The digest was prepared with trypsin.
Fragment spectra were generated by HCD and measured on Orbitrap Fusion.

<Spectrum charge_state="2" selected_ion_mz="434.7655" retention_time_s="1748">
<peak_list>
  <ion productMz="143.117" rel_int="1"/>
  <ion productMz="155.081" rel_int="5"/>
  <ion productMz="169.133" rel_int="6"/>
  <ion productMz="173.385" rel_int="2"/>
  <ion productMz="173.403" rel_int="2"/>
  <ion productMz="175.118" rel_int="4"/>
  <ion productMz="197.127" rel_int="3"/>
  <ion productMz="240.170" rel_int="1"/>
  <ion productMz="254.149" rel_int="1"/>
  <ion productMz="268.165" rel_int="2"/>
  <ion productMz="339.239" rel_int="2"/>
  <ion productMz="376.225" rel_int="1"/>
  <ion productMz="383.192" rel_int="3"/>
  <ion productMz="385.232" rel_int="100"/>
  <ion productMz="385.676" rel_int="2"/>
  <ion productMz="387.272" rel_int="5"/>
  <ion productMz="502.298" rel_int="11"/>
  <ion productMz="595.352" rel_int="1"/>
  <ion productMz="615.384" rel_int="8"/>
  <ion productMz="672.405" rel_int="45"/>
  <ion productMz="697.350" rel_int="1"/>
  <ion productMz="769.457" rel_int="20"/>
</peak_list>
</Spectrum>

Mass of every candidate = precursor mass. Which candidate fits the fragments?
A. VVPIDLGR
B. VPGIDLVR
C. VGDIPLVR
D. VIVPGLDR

B, VPGIDLVR.

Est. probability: 99%
Assignments:
- internal PG, 155.081
- a2+, 169.133
- y1+, 175.118
- b2+, 197.127
- b3+, 254.149
- internal PGI, 268.165
- y7-H2O++, 376.225
- internal PGID, 383.192
- y7++, 385.232
- y3+, 387.272
- y4+, 502.298
- b6+, 595.352
- y5+, 615.384
- y6+, 672.405
- y7+, 769.457